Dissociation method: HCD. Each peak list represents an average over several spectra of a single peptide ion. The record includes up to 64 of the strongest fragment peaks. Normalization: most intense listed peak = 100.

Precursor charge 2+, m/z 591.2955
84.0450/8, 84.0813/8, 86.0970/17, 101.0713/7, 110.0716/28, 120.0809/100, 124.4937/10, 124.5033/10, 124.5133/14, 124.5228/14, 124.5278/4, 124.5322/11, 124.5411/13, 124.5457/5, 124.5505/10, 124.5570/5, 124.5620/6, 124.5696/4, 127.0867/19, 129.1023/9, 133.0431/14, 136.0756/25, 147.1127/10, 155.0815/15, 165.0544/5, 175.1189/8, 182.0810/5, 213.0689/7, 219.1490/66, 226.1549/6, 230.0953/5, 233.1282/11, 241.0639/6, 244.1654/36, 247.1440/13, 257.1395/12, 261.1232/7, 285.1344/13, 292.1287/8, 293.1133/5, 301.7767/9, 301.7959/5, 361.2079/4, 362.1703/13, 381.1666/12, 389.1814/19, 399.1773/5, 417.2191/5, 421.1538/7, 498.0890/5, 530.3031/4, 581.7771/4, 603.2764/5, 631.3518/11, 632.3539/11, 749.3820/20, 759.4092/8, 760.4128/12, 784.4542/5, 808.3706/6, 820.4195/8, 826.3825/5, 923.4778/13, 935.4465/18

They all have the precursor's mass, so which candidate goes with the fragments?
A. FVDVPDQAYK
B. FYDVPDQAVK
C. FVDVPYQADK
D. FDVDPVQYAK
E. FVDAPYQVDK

FVDAPYQVDK, option E.

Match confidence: confident
Annotation:
- 84.0450: Q-NH3 immonium
- 84.0813: K-NH3 immonium
- 101.0713: Q immonium
- 120.0809: F immonium
- 129.1023: y1-H2O
- 136.0756: Y immonium
- 147.1127: y1
- 219.1490: a2
- 247.1440: b2
- 361.2079: y3
- 362.1703: b3
- 389.1814: internal PYQ
- 603.2764: internal PYQVD
- 749.3820: y6
- 820.4195: y7
- 935.4465: y8